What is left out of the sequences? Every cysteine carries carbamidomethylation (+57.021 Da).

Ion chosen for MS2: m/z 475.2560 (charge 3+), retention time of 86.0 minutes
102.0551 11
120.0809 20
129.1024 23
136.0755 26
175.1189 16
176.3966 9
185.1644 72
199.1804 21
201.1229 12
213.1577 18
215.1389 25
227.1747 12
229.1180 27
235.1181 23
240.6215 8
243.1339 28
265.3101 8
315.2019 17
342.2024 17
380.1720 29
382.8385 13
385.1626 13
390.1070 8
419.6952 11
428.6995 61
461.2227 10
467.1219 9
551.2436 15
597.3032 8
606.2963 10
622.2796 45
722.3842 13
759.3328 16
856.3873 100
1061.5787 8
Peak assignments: 102.0551 imm. E; 175.1189 y1; 185.1644 a2; 199.1804 LL-CO internal; 201.1229 VE-CO internal; 213.1577 b2; 215.1389 EL-CO internal; 227.1747 LL internal; 229.1180 VE internal; 235.1181 PH internal; 243.1339 EL internal; 342.2024 b3; 380.1720 y6^2; 428.6995 y7^2; 551.2436 y4; 597.3032 y10-H2O^2; 606.2963 y10^2; 622.2796 y5; 759.3328 y6; 856.3873 y7
Top hit: LVELLPHAMNMR
Estimated confidence: 0.99
PTMs: none | Chemical formula: C62H106N18O16S2 | Share of listed intensity explained: 74% | Bond coverage: 7 of 11 | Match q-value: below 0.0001 | Protein: carbonic anhydrase (BATR1942_13135, A0ABN3ZE89) | Protein positions: 43-54

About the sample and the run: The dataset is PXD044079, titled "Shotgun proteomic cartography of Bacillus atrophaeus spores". The sample analysed here came from Bacillus atrophaeus ATCC 9372. Conditions of this sample: strain: ATCC 9372; material: spores; extract: SDS-PAGE single band, trypsin digest. The peptides result from digestion with trypsin. Instrument of acquisition: Q Exactive HF.